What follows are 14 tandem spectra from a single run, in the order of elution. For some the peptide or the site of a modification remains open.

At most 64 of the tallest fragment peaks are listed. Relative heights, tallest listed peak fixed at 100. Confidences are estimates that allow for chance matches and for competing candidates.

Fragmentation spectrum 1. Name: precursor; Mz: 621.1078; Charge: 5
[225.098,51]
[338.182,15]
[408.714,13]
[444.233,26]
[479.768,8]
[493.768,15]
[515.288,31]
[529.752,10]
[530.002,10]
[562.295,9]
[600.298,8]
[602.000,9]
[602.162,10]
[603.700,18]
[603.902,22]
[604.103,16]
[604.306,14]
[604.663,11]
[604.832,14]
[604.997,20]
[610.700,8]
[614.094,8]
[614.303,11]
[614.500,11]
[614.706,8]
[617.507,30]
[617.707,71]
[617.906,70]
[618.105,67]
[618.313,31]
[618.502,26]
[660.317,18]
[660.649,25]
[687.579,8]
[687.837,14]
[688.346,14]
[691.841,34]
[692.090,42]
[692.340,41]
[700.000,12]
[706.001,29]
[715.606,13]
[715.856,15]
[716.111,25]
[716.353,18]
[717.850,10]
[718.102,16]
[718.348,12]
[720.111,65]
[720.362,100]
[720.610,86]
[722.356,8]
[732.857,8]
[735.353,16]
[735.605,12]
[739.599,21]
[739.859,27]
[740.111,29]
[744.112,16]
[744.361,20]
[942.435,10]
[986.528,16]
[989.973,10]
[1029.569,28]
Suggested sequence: SHLGRHQAVHTGSRPHAC(cam)AVC(cam)ARSFSSK
Confidence in the match: 90%
Modified residues: carbamidomethylation on C18 and carbamidomethylation on C21 | Theoretical neutral mass: 3100.5057 Da | Backbone bonds with an ion: 7 of 27 | Protein: Zinc finger protein 467 (ZNF467, Q7Z7K2) | Order not shown by the fragments: G4-Q7, T11-K28
Labelled peaks: 225.098 = b2, 338.182 = b3, 408.714 = b7++, 444.233 = b8++, 493.768 = b9++, 562.295 = b10++, 603.700 = y27^5, 603.902 = y27^5 M+1, 604.103 = y27^5 M+2, 604.306 = b11-NH3++, 617.507 = parent-H2O^5, 617.707 = parent-NH3^5, 617.906 = parent-NH3^5 M+1, 618.105 = parent-NH3^5 M+2, 660.317 = y18+++, 660.649 = y18+++ M+1, 706.001 = y19+++, 986.528 = b9, 989.973 = y18++

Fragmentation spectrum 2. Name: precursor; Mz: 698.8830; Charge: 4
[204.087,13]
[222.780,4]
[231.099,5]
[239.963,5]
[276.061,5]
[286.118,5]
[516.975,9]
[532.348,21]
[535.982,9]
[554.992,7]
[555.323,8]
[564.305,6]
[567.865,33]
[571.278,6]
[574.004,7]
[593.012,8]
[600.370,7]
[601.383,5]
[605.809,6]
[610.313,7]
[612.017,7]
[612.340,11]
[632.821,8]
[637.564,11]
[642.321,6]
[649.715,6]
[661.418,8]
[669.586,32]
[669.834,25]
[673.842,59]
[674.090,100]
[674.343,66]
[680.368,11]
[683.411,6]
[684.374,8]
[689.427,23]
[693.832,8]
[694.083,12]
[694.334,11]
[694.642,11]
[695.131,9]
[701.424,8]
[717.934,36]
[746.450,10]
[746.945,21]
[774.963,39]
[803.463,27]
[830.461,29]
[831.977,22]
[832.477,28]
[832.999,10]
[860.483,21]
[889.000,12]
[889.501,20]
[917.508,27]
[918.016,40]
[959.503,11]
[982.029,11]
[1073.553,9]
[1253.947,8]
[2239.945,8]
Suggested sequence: KVASTLTEEGGGGGGGGGSVAPKPPRGRKK
Confidence in the match: 90%
Modified residues: none | Theoretical neutral mass: 2791.5053 Da | Backbone bonds with an ion: 14 of 29 | Protein: Zinc finger protein 384 (ZNF384, Q8TF68) | Order not shown by the fragments: K1-L6, G18-V20, P22-K30
Labelled peaks: 516.975 = y16+++, 532.348 = y9++, 535.982 = y17+++, 554.992 = y18+++, 555.323 = y18+++ M+1, 567.865 = y10++, 574.004 = y19+++, 593.012 = y20+++, 600.370 = b6, 612.017 = y21+++, 642.321 = b15-H2O++, 683.411 = b7-H2O, 689.427 = y13++, 701.424 = b7, 717.934 = y14++, 746.450 = y15++, 774.963 = y16++, 803.463 = y17++, 830.461 = b8, 831.977 = y18++, 832.477 = y18++ M+1, 860.483 = y19++, 889.000 = y20++, 889.501 = y20++ M+1, 917.508 = y21++, 918.016 = y21++ M+1, 959.503 = b9, 982.029 = y22++, 1073.553 = b11

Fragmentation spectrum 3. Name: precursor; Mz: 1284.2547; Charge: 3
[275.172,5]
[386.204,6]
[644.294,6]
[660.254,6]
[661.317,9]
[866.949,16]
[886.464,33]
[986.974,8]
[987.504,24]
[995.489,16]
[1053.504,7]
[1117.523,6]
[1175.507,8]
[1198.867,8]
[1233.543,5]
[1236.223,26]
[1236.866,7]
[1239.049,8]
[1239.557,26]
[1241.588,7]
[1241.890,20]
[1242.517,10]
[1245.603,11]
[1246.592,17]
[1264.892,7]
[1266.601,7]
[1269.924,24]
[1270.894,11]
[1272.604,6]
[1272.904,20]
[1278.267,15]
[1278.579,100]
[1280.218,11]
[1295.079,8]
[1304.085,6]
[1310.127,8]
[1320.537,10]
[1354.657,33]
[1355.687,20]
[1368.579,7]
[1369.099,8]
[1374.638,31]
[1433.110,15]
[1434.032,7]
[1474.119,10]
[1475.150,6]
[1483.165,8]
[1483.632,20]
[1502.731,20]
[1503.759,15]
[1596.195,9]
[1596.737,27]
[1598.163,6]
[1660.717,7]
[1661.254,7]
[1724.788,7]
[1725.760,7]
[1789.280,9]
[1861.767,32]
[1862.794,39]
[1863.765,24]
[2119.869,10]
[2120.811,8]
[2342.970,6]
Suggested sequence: NSSQQDNSSRESPSLEDEETKKEEETPKQEEQK
Confidence in the match: 90%
Modified residues: none | Theoretical neutral mass: 3849.7260 Da | Backbone bonds with an ion: 12 of 32 | Protein: Remodeling and spacing factor 1 (RSF1, Q96T23) | Order not shown by the fragments: N1-D6, N7-S12, P13-L15, E16-D17, T20-K21, P27-K28, Q29-E31, Q32-K33
Labelled peaks: 275.172 = y2, 386.204 = y3-H2O, 644.294 = y5-NH3, 660.254 = b6, 661.317 = y5, 886.464 = y7, 986.974 = y16-NH3++, 987.504 = y8, 995.489 = y16++, 1117.523 = y18++, 1239.049 = b22++, 1245.603 = y10, 1278.267 = parent-H2O+++, 1278.579 = parent-NH3+++, 1295.079 = b23-NH3++, 1320.537 = b12, 1374.638 = y11, 1474.119 = b26-H2O++, 1483.165 = b26++, 1502.731 = y12, 1861.767 = b17, 2119.869 = b19

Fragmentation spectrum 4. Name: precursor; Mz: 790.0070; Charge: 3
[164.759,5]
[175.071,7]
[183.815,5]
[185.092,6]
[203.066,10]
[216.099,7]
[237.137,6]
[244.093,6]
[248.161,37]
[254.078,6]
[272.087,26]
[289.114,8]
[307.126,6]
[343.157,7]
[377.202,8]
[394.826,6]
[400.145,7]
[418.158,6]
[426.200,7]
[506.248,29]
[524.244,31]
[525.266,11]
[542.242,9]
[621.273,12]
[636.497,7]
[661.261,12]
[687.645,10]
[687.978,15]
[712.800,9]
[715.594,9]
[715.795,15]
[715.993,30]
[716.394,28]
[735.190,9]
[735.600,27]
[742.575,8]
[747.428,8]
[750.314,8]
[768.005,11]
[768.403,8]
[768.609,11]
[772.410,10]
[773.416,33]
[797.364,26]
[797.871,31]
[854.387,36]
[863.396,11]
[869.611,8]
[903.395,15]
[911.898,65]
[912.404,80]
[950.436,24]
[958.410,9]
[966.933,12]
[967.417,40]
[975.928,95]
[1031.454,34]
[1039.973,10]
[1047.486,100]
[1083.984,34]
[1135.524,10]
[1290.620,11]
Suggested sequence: N(deam)SSQQDNSSRESPSLEDEETK
Confidence in the match: 90%
Alternative assignments: NSSQ(deam)QDNSSRESPSLEDEETK (confidence 5%)
Modified residues: deamidation on N1 | Theoretical neutral mass: 2366.9946 Da | Backbone bonds with an ion: 13 of 20 | Protein: Remodeling and spacing factor 1 (RSF1, Q96T23) | Order not shown by the fragments: N1-S2, S3-Q4, S8-S12, T20-K21
Labelled peaks (first sequence): 175.071 = a2, 185.092 = internal SP, 203.066 = b2, 216.099 = internal SQ, 244.093 = internal QD, 248.161 = y2, 272.087 = b3-H2O, 289.114 = internal NSS, 377.202 = y3, 400.145 = b4-H2O, 418.158 = b4, 506.248 = y4, 524.244 = y9++, 542.242 = internal PSLED, 621.273 = y5, 661.261 = b12++, 750.314 = y6, 797.364 = y14++, 797.871 = y14++ M+1, 854.387 = y15++, 863.396 = y7, 903.395 = y16-NH3++, 911.898 = y16++, 912.404 = y16++ M+1, 950.436 = y8, 966.933 = y17-H2O++, 967.417 = y17-NH3++, 975.928 = y17++, 1031.454 = y18-NH3++, 1047.486 = y9

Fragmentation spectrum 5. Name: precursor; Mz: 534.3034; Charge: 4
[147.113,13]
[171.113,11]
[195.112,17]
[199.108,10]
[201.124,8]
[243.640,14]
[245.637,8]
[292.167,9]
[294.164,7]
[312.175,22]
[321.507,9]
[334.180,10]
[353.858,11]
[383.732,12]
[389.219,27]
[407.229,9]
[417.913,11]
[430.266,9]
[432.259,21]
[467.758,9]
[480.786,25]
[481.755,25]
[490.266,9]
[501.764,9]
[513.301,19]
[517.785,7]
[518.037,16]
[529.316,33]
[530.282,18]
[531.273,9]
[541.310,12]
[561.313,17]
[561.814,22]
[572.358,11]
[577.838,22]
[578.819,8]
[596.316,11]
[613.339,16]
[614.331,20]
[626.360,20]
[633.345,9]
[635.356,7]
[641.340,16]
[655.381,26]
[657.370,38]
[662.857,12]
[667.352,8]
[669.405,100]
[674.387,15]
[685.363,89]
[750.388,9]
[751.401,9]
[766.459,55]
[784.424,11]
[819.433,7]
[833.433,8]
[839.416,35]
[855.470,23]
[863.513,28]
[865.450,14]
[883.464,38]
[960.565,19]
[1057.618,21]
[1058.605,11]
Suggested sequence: TRSAPTAPTPPPPPPPATPRK
Confidence in the match: 90%
Modified residues: none | Theoretical neutral mass: 2133.1695 Da | Backbone bonds with an ion: 12 of 20 | Protein: Zinc finger MYM-type protein 3 (ZMYM3, Q14202) | Order not shown by the fragments: T1-P5, P8-T9, A17-R20
Labelled peaks: 147.113 = y1, 171.113 = internal PT-CO, 195.112 = internal PP, 199.108 = internal PT, 292.167 = internal PPP, 334.180 = b7-H2O++, 383.732 = y7++, 389.219 = internal PPPP, 417.913 = y12+++, 432.259 = y8++, 480.786 = y9++, 481.755 = b10-H2O++, 490.266 = internal PTPPP, 529.316 = y10++, 530.282 = b11-H2O++, 541.310 = y16+++, 572.358 = y5, 577.838 = y11++, 596.316 = b6-H2O, 614.331 = b6, 626.360 = y12++, 657.370 = a7, 667.352 = b7-H2O, 669.405 = y6, 685.363 = b7, 766.459 = y7, 855.470 = a9, 863.513 = y8, 865.450 = b9-H2O, 883.464 = b9, 960.565 = y9, 1057.618 = y10

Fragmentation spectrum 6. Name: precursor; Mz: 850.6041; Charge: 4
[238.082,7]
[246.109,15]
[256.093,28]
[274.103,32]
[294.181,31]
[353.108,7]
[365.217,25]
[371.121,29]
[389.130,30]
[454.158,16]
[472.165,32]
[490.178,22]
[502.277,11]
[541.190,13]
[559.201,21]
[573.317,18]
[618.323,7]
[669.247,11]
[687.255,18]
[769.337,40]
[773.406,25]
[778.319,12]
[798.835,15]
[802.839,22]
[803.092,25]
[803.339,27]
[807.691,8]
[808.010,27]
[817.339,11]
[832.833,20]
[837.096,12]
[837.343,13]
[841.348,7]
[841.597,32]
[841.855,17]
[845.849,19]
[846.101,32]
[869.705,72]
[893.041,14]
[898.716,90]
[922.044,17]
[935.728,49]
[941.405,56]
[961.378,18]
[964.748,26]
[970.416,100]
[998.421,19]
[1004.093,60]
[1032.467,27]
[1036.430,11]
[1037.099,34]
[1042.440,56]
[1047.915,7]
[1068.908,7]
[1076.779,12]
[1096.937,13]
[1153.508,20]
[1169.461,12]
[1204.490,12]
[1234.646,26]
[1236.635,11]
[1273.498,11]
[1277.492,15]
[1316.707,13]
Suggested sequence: DGTDTSQSGEDGGC(cam)WQREREDSGDAEAHAFK selected as M+1
Confidence in the match: 90%
Modified residues: carbamidomethylation on C14 | Theoretical neutral mass: 3397.3774 Da | Backbone bonds with an ion: 14 of 30 | Protein: Bromodomain-containing protein 7 (BRD7, Q9NPI1) | Order not shown by the fragments: D1-T3, G9-E10, G12-D21, S22-D24, A25-E26, F30-K31
Labelled peaks: 246.109 = a3, 256.093 = b3-H2O, 274.103 = b3, 294.181 = y2, 365.217 = y3, 371.121 = b4-H2O, 389.130 = b4, 472.165 = b5-H2O, 490.178 = b5, 502.277 = y4, 559.201 = b6-H2O, 573.317 = y5, 687.255 = b7-H2O, 769.337 = y20+++, 773.406 = y7, 807.691 = y21+++, 845.849 = parent-H2O++++, 846.101 = parent-NH3++++, 869.705 = y23+++, 898.716 = y24+++, 941.405 = y25+++, 970.416 = y26+++, 1004.093 = y27+++, 1032.467 = y10, 1042.440 = y28+++, 1153.508 = y20++

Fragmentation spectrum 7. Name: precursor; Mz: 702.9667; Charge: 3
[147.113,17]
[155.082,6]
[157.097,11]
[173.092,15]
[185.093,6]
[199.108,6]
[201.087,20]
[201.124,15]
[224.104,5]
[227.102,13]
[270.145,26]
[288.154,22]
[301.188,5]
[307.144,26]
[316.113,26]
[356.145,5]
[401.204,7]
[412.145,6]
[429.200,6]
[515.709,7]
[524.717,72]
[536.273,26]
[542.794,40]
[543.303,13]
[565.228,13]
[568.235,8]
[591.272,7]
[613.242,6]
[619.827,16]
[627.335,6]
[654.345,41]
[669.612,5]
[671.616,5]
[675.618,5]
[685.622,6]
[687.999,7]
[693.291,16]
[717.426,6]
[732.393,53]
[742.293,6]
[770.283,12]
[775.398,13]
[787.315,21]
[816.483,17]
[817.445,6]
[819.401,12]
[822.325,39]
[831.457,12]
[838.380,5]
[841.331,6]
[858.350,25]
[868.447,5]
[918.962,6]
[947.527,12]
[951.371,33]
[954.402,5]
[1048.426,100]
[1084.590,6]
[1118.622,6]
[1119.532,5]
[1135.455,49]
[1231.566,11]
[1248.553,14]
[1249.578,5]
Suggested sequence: AEDIENDALSPEEQEEC(cam)K selected as M+1
Confidence in the match: 90%
Modified residues: carbamidomethylation on C17 | Theoretical neutral mass: 2104.8743 Da | Backbone bonds with an ion: 13 of 17 | Protein: E3 SUMO-protein ligase RanBP2 (RANBP2, P49792) | Order not shown by the fragments: A1-E2, E5-D7
Labelled peaks: 147.113 = y1, 157.097 = internal SP-CO, 173.092 = a2, 185.093 = internal SP, 199.108 = internal PE-CO, 201.087 = b2, 201.124 = internal LS, 227.102 = internal PE, 307.144 = y2, 316.113 = b3, 356.145 = internal PEE, 401.204 = a4, 429.200 = b4, 515.709 = y8-H2O++, 524.717 = y8++, 565.228 = y4, 568.235 = y9++, 693.291 = y5, 742.293 = internal PEEQEE, 770.283 = b7-NH3, 787.315 = b7, 822.325 = y6, 841.331 = b8-NH3, 858.350 = b8, 951.371 = y7, 954.402 = b9-NH3, 1048.426 = y8, 1135.455 = y9, 1248.553 = y10

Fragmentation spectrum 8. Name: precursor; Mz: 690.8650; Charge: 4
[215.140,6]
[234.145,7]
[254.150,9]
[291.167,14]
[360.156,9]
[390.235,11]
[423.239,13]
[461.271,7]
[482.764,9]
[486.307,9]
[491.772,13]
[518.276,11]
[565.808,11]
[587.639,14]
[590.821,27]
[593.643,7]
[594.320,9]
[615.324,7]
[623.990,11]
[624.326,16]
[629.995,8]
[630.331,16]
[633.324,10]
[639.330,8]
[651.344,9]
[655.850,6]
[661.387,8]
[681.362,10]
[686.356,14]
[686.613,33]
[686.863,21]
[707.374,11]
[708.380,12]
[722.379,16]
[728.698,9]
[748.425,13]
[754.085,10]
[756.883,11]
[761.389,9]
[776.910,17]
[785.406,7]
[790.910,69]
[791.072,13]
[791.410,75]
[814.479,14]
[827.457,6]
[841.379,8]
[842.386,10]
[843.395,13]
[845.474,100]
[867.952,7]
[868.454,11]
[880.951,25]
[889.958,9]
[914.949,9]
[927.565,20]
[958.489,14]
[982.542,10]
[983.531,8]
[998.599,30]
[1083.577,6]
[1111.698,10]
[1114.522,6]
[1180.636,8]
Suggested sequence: AAPFDRRATSLAWHPTHPSTVAVGSK
Confidence in the match: 90%
Modified residues: none | Theoretical neutral mass: 2759.4256 Da | Backbone bonds with an ion: 11 of 25 | Protein: DNA damage-binding protein 2 (DDB2, Q92466) | Order not shown by the fragments: A1-W13, T20-V21, S25-K26
Labelled peaks: 234.145 = y2, 291.167 = y3, 360.156 = internal PFD, 390.235 = y4, 423.239 = y9++, 461.271 = y5, 482.764 = y10-H2O++, 491.772 = y10++, 590.821 = y12++, 593.643 = b16+++, 639.330 = b17+++, 661.387 = y7, 686.356 = parent-H2O++++, 686.613 = parent-NH3++++, 686.863 = parent-NH3++++ M+1, 722.379 = b13++, 748.425 = y8, 790.910 = b14++, 791.072 = b22+++, 791.410 = b14++ M+1, 827.457 = y9-H2O, 845.474 = y9, 868.454 = b8-NH3, 880.951 = b16-H2O++, 889.958 = b16++, 958.489 = b17++, 982.542 = y10, 1083.577 = y11, 1180.636 = y12

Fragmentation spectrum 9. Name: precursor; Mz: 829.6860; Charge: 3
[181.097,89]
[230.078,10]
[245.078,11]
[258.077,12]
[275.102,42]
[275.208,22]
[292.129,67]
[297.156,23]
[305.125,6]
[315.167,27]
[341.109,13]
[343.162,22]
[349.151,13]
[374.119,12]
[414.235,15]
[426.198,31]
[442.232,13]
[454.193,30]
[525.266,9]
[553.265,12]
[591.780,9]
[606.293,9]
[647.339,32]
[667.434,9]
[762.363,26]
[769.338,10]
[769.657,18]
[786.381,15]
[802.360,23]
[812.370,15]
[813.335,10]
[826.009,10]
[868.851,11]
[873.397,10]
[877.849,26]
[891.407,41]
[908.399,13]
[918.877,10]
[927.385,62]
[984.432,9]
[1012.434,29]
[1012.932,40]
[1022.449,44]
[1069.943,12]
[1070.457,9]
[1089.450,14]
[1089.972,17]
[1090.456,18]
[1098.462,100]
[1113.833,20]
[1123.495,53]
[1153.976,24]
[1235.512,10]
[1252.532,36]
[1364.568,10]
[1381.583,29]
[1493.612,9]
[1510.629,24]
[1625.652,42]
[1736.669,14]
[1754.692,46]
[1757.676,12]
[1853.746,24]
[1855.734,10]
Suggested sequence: YQGDGIVEDEEETMEN(deam)NEEKK
Confidence in the match: 95%
Modified residues: deamidation on N16 | Theoretical neutral mass: 2486.0279 Da | Backbone bonds with an ion: 15 of 20 | Protein: Bcl-2-associated transcription factor 1 (BCLAF1, Q9NYF8) | Order not shown by the fragments: Y1-Q2, G5-I6, N17-E19
Labelled peaks: 230.078 = internal N(deam)N, 245.078 = internal ED, 275.102 = b2-NH3, 275.208 = y2, 292.129 = b2, 315.167 = y5-H2O++, 343.162 = internal GDGI, 349.151 = b3, 374.119 = internal EDE, 647.339 = y5, 762.363 = y6, 813.335 = y13++, 868.851 = y14-H2O++, 873.397 = y7-H2O, 877.849 = y14++, 891.407 = y7, 918.877 = y15-NH3++, 927.385 = y15++, 1012.434 = y17++, 1012.932 = y17++ M+1, 1022.449 = y8, 1069.943 = y18++, 1089.450 = b10-NH3, 1090.456 = b10-NH3 M+1, 1098.462 = y19++, 1123.495 = y9, 1153.976 = y20-NH3++, 1235.512 = b11, 1252.532 = y10, 1381.583 = y11, 1493.612 = y12-NH3, 1510.629 = y12, 1625.652 = y13, 1736.669 = y14-H2O, 1754.692 = y14, 1853.746 = y15

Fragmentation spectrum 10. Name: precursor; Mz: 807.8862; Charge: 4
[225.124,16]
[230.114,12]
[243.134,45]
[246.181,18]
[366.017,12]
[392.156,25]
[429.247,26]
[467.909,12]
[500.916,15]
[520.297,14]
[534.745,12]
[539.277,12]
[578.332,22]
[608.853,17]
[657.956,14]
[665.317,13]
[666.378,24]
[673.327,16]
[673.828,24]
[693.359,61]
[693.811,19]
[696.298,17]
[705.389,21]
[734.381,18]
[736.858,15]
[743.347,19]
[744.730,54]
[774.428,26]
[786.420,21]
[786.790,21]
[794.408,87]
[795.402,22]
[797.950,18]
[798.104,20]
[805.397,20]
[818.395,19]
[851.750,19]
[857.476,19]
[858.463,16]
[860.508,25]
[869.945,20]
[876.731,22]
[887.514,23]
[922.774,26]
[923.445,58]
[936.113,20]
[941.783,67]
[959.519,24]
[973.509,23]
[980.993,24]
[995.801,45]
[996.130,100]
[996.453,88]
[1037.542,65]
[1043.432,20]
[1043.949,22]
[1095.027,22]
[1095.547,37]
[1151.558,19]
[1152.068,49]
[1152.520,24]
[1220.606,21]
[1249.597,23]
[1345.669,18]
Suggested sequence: ELYGPDNHLVEWHRMPTTQETDGFQVK selected as M+1
Confidence in the match: 80%
Alternative assignments: ELYGPDN(deam)HLVEWHRMPTTQETDGFQVK (confidence 5%)
Protein: SWI/SNF-related matrix-associated actin-dependent regulator of chromatin subfamily D member 2 (SMARCD2, Q92925)
Labelled peaks (first sequence): 225.124 = b2-H2O, 243.134 = b2, 246.181 = y2, 578.332 = y5, 693.359 = y6, 794.408 = y7, 851.750 = y21+++, 923.445 = y8, 995.801 = y25+++, 996.130 = y25+++ M+1, 1095.027 = y18++, 1151.558 = y19++, 1152.068 = y19++ M+1, 1249.597 = b11-H2O

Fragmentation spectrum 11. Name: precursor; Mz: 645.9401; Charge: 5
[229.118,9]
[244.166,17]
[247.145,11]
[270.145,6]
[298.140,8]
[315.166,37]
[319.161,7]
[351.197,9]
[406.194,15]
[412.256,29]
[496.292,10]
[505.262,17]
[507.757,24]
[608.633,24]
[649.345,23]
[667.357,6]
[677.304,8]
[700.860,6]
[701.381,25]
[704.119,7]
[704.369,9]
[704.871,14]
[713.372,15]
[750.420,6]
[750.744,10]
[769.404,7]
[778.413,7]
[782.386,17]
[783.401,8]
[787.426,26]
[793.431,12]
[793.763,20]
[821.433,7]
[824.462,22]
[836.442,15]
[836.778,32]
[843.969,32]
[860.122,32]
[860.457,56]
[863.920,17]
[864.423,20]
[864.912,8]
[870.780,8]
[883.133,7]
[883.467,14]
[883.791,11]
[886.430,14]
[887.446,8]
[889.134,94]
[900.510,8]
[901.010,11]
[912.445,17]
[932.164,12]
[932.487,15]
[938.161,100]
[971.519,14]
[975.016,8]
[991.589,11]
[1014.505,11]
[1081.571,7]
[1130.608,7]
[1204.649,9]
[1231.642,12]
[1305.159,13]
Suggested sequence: SQVVFSAEELIYPDRRLETKYPVVSDGK
Confidence in the match: 90%
Modified residues: none | Theoretical neutral mass: 3224.6717 Da | Backbone bonds with an ion: 12 of 27 | Protein: Procollagen-lysine,2-oxoglutarate 5-dioxygenase 1 (PLOD1, Q02809) | Order not shown by the fragments: S1-V3, L10-D14, R15-Y21, P22-V23, D26-K28
Labelled peaks: 298.140 = b3-NH3, 315.166 = b3, 319.161 = y3, 351.197 = y7++, 406.194 = y4, 505.262 = y5, 701.381 = y7, 750.420 = y19+++, 793.431 = y20+++, 793.763 = y20+++ M+1, 824.462 = y14++, 836.442 = y21+++, 836.778 = y21+++ M+1, 860.122 = y22+++, 860.457 = y22+++ M+1, 889.134 = y23+++, 938.161 = y24+++

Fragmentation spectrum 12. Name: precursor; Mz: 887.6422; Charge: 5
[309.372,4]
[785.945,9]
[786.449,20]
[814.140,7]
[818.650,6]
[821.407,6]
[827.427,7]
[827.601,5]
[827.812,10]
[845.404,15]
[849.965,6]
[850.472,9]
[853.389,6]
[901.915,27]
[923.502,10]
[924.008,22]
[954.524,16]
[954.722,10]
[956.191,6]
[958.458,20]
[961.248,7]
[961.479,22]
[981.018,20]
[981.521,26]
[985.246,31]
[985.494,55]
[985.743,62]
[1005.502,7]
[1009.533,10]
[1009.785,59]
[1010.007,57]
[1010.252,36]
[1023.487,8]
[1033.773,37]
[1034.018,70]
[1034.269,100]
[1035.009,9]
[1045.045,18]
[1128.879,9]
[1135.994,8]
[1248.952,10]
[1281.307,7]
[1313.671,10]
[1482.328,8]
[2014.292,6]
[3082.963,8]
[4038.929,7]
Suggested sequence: (carb)-MQPPPPGPLGDC(cam)LRDWEDLQQDFQNIQETHRLYRLK
Confidence in the match: 60%
Labelled peaks: 785.945 = y12++, 845.404 = b8, 849.965 = y13++, 850.472 = y13++ M+1, 923.502 = y14++, 924.008 = y14++ M+1, 981.018 = y15++, 981.521 = y15++ M+1, 1045.045 = y16++

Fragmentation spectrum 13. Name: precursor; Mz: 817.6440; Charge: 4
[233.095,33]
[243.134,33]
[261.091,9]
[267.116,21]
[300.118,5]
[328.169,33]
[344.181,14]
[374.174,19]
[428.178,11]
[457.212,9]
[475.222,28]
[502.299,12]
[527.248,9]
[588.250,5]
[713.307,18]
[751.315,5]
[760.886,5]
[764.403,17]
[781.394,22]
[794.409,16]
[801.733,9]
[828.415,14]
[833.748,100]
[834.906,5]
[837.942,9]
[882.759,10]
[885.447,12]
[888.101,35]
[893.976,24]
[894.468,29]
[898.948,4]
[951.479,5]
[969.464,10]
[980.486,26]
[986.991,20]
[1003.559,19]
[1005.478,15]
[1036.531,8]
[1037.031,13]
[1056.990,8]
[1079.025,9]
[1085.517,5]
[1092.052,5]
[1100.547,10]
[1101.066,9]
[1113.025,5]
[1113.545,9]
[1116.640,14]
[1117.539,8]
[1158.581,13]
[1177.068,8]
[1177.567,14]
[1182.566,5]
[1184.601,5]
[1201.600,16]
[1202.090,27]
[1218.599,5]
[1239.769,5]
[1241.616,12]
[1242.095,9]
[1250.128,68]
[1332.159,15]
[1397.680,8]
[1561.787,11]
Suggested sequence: MTIEMYPSDQVADLRAEVTHWYENLQK
Confidence in the match: 99%
Modified residues: none | Theoretical neutral mass: 3266.5376 Da | Backbone bonds with an ion: 15 of 26 | Protein: Ubiquitin carboxyl-terminal hydrolase 34 (USP34, Q70CQ2) | Order not shown by the fragments: M1-T2, I3-E4, S8-D9, L14-V18, Y22-E23, N24-K27
Labelled peaks: 233.095 = b2, 243.134 = internal IE, 261.091 = internal EM, 300.118 = internal PSD, 328.169 = b3-H2O, 344.181 = internal TIE, 374.174 = internal IEM, 428.178 = internal PSDQ, 457.212 = b4-H2O, 475.222 = b4, 502.299 = y4, 527.248 = internal PSDQV, 588.250 = b5-H2O, 751.315 = b6-H2O, 794.409 = y6, 828.415 = y13-H2O++, 833.748 = y21+++, 885.447 = y14-NH3++, 888.101 = y22+++, 893.976 = y14++, 951.479 = y15++, 980.486 = y7, 986.991 = y16++, 1036.531 = y17++, 1037.031 = y17++ M+1, 1092.052 = y18-NH3++, 1100.547 = y18++, 1117.539 = y8, 1201.600 = y20++, 1218.599 = y9, 1241.616 = y21-NH3++, 1250.128 = y21++

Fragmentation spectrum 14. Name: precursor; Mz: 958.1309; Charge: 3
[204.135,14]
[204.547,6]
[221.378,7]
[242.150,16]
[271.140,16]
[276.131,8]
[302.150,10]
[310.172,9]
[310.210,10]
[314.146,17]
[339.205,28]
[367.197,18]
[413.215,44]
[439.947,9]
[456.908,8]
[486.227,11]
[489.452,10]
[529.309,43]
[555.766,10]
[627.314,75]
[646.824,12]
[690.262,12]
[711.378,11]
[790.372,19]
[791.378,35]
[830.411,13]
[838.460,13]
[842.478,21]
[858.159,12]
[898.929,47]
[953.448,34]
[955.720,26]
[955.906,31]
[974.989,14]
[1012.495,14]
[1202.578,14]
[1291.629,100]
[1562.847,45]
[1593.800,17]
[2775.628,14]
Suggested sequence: (carb)-VGNVEYFGLGNSPGFPLQYYPYYGK
Confidence in the match: 90%
Modified residues: carbamylation on the N-terminus | Theoretical neutral mass: 2871.3544 Da | Backbone bonds with an ion: 8 of 24 | Protein: Sodium/potassium-transporting ATPase subunit beta-1 (ATP1B1, P05026) | Order not shown by the fragments: V1-N3, E5-F15, P16-Q18, P21-Y22, G24-K25
Labelled peaks: 204.135 = y2, 271.140 = internal GNV, 302.150 = internal PGF, 314.146 = b3, 339.205 = internal PLQ, 367.197 = y3, 413.215 = b4, 627.314 = y5, 790.372 = y6, 953.448 = y7, 1291.629 = y10

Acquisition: The sample was sourced from Homo sapiens. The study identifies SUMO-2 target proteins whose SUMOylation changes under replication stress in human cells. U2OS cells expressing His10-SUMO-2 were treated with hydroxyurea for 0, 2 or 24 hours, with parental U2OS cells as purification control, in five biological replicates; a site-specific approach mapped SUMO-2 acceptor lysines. Enzymatic digestion was performed using trypsin. The fragmentation method was HCD.